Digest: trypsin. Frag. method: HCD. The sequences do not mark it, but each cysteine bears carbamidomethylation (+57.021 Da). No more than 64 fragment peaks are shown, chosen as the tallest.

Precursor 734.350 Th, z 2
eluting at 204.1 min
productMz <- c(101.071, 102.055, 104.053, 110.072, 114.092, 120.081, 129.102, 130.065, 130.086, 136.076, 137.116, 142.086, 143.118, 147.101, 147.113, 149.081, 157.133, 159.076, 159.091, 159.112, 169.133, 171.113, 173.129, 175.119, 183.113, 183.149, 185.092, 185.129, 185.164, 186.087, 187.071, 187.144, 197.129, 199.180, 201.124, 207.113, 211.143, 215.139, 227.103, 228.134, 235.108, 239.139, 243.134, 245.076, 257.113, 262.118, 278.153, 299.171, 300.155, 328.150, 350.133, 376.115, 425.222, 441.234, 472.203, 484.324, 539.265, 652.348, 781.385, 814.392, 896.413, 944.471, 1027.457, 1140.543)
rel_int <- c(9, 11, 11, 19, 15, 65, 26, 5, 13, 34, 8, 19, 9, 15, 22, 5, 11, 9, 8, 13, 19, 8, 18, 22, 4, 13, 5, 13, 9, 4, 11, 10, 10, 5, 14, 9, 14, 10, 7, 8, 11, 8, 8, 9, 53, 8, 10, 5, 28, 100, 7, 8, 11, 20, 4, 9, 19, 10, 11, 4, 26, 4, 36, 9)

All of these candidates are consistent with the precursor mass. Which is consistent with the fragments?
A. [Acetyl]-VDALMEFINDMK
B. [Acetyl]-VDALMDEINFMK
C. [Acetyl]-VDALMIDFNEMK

B, i.e. [Acetyl]-VDALMDEINFMK.

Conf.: secure, 99%
Annotated peaks: 328.150 is b3+, 120.081 is imm(F), 257.113 is b2+, 1027.457 is y8+, 300.155 is a3+, 896.413 is y7+, 129.102 is y1-H2O+, 147.113 is y1+, 441.234 is b4+, 539.265 is y4+, 142.086 is b1+, 114.092 is a1+, 130.086 is y1-NH3+, 185.129 is internal AL, 102.055 is imm(E), 187.071 is internal DA, 781.385 is y6+, 425.222 is y3+, 104.053 is imm(M), 157.133 is internal AL-CO, 652.348 is y5+, 215.139 is internal EI-CO, 278.153 is y2+, 245.076 is internal DE, 1140.543 is y9+, 159.076 is internal DA-CO, 262.118 is internal NF, 228.134 is internal IN, 376.115 is internal MDE, 243.134 is internal EI, 472.203 is internal DEIN